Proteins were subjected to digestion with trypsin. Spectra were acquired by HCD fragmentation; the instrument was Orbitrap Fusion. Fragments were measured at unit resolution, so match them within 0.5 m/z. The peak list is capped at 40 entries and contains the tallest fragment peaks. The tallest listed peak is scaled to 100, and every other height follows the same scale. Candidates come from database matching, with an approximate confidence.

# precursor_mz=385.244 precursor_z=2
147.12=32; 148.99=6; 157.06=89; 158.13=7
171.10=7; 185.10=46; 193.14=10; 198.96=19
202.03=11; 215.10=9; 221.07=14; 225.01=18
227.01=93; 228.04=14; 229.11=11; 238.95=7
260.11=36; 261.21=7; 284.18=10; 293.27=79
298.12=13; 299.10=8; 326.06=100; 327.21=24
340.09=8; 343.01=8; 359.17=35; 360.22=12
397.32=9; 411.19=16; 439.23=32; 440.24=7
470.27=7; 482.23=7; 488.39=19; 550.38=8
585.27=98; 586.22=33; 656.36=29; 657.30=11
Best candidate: IAPEVLK
Estimated confidence: confident, 99%
Modified residues: none | Elemental formula: C36H64N8O10 | Calculated mass: 768.4745 Da | Share of listed intensity explained: 56% | Backbone bonds with an ion: 6 of 6 | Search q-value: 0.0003 | Precursor neutral mass: 768.473 Da | Order taken from the database: none
Explained peaks:
m/z 147.12: y1+
m/z 157.06: a2+
m/z 185.10: b2+
m/z 260.11: y2+
m/z 284.18: y5-H2O++
m/z 293.27: y5++
m/z 359.17: y3+
m/z 360.22: y3+ isotope
m/z 411.19: b4+
m/z 470.27: y4-H2O+
m/z 482.23: a5+
m/z 488.39: y4+
m/z 585.27: y5+
m/z 586.22: y5+ isotope
m/z 656.36: y6+
m/z 657.30: y6+ isotope